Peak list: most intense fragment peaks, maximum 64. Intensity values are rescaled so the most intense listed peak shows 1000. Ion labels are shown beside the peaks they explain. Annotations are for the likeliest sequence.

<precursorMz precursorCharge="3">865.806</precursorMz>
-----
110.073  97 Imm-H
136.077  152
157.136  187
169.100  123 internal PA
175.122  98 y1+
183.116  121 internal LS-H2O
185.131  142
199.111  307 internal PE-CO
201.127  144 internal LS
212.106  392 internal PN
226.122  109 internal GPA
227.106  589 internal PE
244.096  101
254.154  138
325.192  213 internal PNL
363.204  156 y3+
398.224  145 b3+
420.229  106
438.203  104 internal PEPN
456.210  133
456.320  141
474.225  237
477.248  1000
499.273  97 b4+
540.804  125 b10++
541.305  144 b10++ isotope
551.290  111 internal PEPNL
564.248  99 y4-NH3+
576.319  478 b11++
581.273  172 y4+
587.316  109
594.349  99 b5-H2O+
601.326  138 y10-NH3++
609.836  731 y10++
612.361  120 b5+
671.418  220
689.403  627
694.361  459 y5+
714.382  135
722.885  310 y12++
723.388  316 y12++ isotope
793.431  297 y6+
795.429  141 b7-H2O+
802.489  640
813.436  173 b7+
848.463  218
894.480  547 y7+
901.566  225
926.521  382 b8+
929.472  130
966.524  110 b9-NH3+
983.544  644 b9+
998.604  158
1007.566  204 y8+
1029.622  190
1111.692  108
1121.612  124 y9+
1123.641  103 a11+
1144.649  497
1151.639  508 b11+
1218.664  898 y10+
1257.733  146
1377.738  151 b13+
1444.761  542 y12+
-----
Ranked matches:
1. FLHTLSNLGPAPEPNLTVLW[+31.9898]STR (90%)
Monoisotopic mass: 2594.3493 Da; Share of listed intensity explained: 65%; Cleavages seen: 17 of 22; Precursor neutral mass: 2594.396 Da

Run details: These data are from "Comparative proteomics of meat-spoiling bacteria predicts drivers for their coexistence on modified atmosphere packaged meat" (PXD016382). The sample: material: bacterial cells; medium: meat simulation medium; time: exponential growth phase. For digestion, trypsin was used. Setup: Q Exactive HF-X, HCD.